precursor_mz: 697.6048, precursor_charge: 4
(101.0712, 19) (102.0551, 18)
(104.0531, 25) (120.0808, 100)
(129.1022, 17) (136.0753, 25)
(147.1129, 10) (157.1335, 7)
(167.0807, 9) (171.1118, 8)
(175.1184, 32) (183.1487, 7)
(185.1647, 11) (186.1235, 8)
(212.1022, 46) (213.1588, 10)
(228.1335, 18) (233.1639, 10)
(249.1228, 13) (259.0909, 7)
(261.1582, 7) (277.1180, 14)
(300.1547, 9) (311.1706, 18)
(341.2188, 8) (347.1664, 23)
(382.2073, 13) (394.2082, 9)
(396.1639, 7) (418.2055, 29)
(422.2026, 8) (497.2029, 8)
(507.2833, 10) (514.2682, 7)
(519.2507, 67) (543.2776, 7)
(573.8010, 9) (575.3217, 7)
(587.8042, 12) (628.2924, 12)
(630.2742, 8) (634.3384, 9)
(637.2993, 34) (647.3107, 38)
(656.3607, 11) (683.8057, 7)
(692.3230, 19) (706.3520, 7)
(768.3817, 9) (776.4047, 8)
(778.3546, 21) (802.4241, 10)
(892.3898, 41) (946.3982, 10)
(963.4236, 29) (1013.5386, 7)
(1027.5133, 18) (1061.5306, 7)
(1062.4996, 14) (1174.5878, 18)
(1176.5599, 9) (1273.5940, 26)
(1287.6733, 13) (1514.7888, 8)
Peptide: IDKLGEIEEFIVQPNVANMQTAGDR
Confidence in the match: 99%
Chemical formula: C120H195N33O41S
Share of listed intensity explained: 80%
Backbone bonds with an ion: 15 of 24
Precursor neutral mass: 2786.390 Da
Ions assigned: imm F (120.0808), y5 (519.2507), int PN (212.1022), y8 (892.3898), y6 (647.3107), y12++ (637.2993), y1 (175.1184), y4 (418.2055), y9 (963.4236), y12 (1273.5940), imm M (104.0531), y3 (347.1664), y7 (778.3546), imm Q (101.0712), y13-H2O++ (692.3230), int PNV (311.1706), b9 (1027.5133), int VQ (228.1335), imm E (102.0551), b10 (1174.5878), y10 (1062.4996), int EF (277.1180), b11 (1287.6733), int PNVA (382.2073), int EF-CO (249.1228), b10++ (587.8042), y12-H2O++ (628.2924), int IV-CO (185.1647), b6 (656.3607), y9-NH3 (946.3982), int IV (213.1588), int FI-CO (233.1639), int LGE (300.1547), y11 (1176.5599), y6-NH3 (630.2742), int IVQ (341.2188), int LG (171.1118), b13 (1514.7888), int FI (261.1582), b9++ (514.2682), int EE (259.0909)

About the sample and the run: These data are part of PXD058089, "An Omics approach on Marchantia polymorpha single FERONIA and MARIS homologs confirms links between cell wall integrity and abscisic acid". The biological material was derived from Marchantia polymorpha. Experimental condition: run type: fraction series; material: thallus with rhizoids; pooled conditions: Tak-1, Tak-2, Mpfer-1, Mpmri-1; extract: strong cation exchange fractionation; fraction: SCX fraction 8. The peptides result from digestion with trypsin. Instrument: Q Exactive Plus; fragmentation: HCD.